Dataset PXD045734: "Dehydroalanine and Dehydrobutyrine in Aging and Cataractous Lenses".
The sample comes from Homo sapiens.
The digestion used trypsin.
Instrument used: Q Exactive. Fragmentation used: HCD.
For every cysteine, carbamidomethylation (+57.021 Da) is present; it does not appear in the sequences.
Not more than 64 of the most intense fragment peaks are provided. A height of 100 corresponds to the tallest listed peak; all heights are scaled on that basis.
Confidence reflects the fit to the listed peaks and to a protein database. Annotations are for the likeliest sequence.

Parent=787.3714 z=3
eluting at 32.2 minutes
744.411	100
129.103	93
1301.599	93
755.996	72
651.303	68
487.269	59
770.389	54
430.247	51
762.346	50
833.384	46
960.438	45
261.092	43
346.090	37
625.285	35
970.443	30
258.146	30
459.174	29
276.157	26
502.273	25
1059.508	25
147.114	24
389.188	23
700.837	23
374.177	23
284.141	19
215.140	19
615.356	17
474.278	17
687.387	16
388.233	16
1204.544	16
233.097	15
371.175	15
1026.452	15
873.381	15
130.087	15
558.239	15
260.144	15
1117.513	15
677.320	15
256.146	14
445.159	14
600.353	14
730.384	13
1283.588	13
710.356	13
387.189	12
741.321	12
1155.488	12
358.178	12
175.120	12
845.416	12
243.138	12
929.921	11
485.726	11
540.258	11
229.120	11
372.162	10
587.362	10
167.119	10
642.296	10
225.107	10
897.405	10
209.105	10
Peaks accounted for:
147.11 → y1
276.16 → y2
625.29 → y5
762.35 → y6
833.38 → y7
970.44 → y8
485.73 → y8^2
1117.51 → y9
1204.54 → y10
1301.60 → y11
651.30 → y11^2
700.84 → y12^2
873.38 → y15^2
929.92 → y16^2
260.14 → b2
389.19 → b3
502.27 → b4
615.36 → b5
730.38 → b6
845.42 → b7
960.44 → b8
1059.51 → b9
129.10 → y1-H2O
130.09 → y1-NH3
258.15 → y2-H2O
387.19 → y3-H2O
1283.59 → y11-H2O
642.30 → y11-H2O^2
371.18 → b3-H2O
372.16 → b3-NH3
474.28 → a4
587.36 → a5
209.11 → internal HA
215.14 → internal EI-CO
229.12 → internal ID
233.10 → internal ME-CO
243.14 → internal EI
261.09 → internal ME
346.09 → internal DDD
374.18 → internal MEI
445.16 → internal DDDV
459.17 → internal IDDD
540.26 → internal PSFHA
677.32 → internal PSFHAH
First choice: KMEIIDDDVPSFHAHGYQ[Deamidated]EK 95%
Chemical formula: C104H154N26O35S
Calculated mass: 2359.0791 Da
Matched intensity: 67%
Cleavages seen: 16 of 19
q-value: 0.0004
From protein: Beta-crystallin B2 (CRYBB2, P43320)
Location: 121-140
Neutral mass: 2359.092 Da
Residues the ladder does not order: K1-M2, G16-Q18